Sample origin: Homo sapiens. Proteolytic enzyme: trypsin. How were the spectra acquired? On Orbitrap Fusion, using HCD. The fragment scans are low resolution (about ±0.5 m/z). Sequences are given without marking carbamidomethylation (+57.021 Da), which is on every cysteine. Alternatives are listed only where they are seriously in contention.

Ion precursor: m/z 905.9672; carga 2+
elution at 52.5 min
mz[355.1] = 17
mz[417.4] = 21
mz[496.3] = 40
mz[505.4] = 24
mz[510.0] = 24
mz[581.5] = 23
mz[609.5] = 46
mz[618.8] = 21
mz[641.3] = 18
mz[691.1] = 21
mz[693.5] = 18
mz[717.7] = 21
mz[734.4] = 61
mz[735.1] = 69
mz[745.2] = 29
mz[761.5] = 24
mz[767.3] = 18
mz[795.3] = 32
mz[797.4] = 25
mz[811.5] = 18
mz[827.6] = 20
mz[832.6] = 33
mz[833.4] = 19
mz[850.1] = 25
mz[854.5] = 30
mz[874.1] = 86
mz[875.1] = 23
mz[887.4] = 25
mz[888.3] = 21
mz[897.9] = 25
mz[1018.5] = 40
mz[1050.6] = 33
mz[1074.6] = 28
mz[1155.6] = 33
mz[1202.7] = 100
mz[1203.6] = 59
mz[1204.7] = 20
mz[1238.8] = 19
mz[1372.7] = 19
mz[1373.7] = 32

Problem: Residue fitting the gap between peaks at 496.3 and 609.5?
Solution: A gap of 113.2 fits leucine or isoleucine (L/I), residue mass 113.1.

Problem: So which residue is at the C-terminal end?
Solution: The residue is lysine (K).

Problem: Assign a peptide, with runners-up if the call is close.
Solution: VTTHGLPCLAWASAQAK, probability 99%

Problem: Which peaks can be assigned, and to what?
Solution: 417.4 = y4; 496.3 = b5; 581.5 = a6; 609.5 = b6; 761.5 = y7; 832.6 = y8; 833.4 = y8 M+1; 897.9 = precursor-NH3++; 1050.6 = b10; 1202.7 = y11; 1203.6 = y11 M+1; 1372.7 = y13

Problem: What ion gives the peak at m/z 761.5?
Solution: m/z: 761.5 | Ion: y7 | Description: the last 7 residues (WASAQAK), charge 1+

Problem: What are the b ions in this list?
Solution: b5, b6 and b10.